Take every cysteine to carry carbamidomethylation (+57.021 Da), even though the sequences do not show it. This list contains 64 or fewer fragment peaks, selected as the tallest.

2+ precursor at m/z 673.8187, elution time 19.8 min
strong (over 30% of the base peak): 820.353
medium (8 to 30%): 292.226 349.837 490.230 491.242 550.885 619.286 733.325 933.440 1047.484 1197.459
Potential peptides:
* EGINISNESNNR, probability 0.99
Modifications: none
Chemical formula: C52H87N19O23
Calculated monoisotopic mass: 1345.6222 Da
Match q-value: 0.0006
Measured neutral mass: 1345.623 Da
Residues the ladder does not order: E1-I3, S9-R12
Interpreted peaks: y4 = 490.230, y5 = 619.286, y6 = 733.325, y7 = 820.353, y8 = 933.440, y9 = 1047.484

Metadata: Sample conditions: organism: Plasmodium falciparum. Protease for the digest: trypsin. Fragmentation was done with HCD.